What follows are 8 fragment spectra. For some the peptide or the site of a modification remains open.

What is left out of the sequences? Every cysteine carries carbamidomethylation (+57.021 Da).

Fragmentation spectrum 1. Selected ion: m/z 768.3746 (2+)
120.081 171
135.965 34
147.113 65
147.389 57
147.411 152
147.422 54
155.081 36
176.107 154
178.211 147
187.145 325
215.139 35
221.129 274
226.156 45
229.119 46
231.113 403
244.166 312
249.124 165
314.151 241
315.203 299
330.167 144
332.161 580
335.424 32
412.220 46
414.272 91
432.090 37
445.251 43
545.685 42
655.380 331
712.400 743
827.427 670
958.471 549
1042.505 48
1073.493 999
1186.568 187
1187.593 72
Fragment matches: nothing assigned
Proposed sequence: unknown

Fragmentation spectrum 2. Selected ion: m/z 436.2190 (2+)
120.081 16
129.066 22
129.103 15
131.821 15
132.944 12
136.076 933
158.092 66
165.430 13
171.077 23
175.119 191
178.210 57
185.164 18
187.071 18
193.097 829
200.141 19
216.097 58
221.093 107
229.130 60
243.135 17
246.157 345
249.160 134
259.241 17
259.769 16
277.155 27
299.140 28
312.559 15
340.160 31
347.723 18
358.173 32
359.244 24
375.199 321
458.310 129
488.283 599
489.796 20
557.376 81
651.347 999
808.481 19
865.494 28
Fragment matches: 136.08 = imm. Y; 158.09 = y1-NH3; 175.12 = y1; 193.10 = a2; 221.09 = b2; 229.13 = y2-NH3; 243.14 = IE internal; 246.16 = y2; 249.16 = YI-CO internal; 277.16 = YI internal; 358.17 = y3-NH3; 375.20 = y3; 488.28 = y4; 651.35 = y5
Proposed sequence: GYYIEAR
Reliability: 0.90
PTMs: none
Calculated monoisotopic mass: 870.4236 Da
Backbone bonds with an ion: 5 of 6
From protein: Hemolin (LOC113508005, A0A7E5X0Q0)
Order not fixed by the main ion series: G1-Y2

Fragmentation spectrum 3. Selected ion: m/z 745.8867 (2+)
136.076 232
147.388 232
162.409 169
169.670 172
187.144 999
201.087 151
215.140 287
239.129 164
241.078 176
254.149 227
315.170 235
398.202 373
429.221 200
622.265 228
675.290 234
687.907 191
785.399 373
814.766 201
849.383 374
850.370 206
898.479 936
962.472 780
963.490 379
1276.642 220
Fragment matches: 187.14 = a2; 215.14 = b2; 315.17 = LNS internal; 398.20 = b4-H2O; 429.22 = y4-CH4SO; 622.27 = y5; 849.38 = y7; 898.48 = y8-CH4SO; 962.47 = y8; 1276.64 = y11
Proposed sequence: TLNSIINIENGM[+15.9949]R
Reliability: 0.85
PTMs: oxidation on M12
Calculated monoisotopic mass: 1489.7559 Da
Backbone bonds with an ion: 4 of 12
From protein: Peroxisomal ATPase PEX1 (LOC113493089, A0A7E5VEH8)
Order not fixed by the main ion series: T1-L2, N3-I5, N7-I8, E9-R13

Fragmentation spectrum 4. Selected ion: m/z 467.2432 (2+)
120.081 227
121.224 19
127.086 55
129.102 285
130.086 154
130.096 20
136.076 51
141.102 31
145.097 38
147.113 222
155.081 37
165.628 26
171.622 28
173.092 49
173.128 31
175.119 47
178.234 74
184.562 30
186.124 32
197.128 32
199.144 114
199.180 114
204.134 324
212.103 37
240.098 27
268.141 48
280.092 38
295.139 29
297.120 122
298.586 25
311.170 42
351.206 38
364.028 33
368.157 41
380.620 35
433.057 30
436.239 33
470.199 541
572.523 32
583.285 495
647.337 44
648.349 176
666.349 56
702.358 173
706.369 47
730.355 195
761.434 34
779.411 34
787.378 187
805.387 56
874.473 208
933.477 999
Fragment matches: 120.08 = imm. F; 129.10 = y1-H2O; 130.09 = y1-NH3; 147.11 = y1; 186.12 = y2-H2O; 204.13 = y2; 268.14 = b2; 351.21 = y3; 470.20 = b4; 583.29 = b5; 666.35 = y6; 702.36 = a6; 730.36 = b6; 787.38 = b7; 933.48 = precursor
Proposed sequence: [-17.0265]-QRSDLFGK
Reliability: 0.80

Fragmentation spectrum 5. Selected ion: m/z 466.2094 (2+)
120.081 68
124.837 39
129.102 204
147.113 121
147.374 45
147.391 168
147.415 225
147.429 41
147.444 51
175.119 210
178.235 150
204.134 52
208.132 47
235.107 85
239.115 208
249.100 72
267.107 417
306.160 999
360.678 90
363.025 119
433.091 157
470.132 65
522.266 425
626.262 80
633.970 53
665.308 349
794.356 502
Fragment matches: 175.12 = y1; 239.12 = a2; 249.10 = b2-H2O; 267.11 = b2; 306.16 = y2; 626.26 = b5; 665.31 = y5; 794.36 = y6
Proposed sequence: HELMDMR
Reliability: 0.70

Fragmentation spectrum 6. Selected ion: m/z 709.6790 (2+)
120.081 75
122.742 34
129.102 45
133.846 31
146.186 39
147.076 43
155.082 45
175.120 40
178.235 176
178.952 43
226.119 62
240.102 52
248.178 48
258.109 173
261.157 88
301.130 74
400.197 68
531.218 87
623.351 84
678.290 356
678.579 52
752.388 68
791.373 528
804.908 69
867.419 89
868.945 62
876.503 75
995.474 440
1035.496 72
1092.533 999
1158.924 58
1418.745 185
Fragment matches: nothing assigned
Proposed sequence: unidentified

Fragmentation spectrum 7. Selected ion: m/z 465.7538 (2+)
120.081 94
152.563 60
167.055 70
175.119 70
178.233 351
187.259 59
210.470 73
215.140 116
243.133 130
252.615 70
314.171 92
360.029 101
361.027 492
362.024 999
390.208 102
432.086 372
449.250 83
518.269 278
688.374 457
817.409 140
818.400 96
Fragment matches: 175.12 = y1; 215.14 = a2; 243.13 = b2; 314.17 = b3; 390.21 = y4; 518.27 = y5; 688.37 = y7; 817.41 = y8
Proposed sequence: IEAVQASGR
Reliability: 0.95
PTMs: none
Calculated monoisotopic mass: 929.4930 Da
Backbone bonds with an ion: 6 of 8
From protein: Importin subunit alpha (LOC113498599, A0A7E5W2I6)
Order not fixed by the main ion series: A6-G8

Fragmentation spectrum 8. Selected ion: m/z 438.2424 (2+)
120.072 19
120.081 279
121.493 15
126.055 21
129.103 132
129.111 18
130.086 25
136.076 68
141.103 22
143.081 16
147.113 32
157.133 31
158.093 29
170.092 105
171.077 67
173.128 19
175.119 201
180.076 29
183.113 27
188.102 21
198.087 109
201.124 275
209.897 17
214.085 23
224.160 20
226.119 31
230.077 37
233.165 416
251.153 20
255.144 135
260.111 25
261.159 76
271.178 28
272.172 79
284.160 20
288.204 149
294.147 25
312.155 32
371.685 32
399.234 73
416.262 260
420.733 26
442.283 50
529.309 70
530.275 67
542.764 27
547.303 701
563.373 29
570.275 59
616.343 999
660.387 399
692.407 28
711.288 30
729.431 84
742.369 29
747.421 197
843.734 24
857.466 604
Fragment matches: 158.09 = y1-NH3; 175.12 = y1; 188.10 = a2; 198.09 = b2-H2O; 271.18 = y2-NH3; 288.20 = y2; 312.16 = b3-NH3; 399.23 = y3-NH3; 416.26 = y3; 530.28 = y4-NH3; 547.30 = y4; 570.28 = b5-H2O; 660.39 = y5; 747.42 = y6
Proposed sequence: QSIMQLR
Reliability: 0.99
PTMs: none
Calculated monoisotopic mass: 874.4695 Da
Backbone bonds with an ion: 6 of 6
Order not fixed by the main ion series: none

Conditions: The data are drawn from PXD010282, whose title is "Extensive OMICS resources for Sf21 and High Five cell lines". The study covers Spodoptera frugiperda and Trichoplusia ni. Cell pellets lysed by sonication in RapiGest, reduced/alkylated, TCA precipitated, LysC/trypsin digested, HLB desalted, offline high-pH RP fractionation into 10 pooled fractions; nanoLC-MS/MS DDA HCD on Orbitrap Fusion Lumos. The digest was prepared with trypsin. These are deconvoluted peaks, so an ion of higher charge, the precursor included, can appear at its 1+ m/z.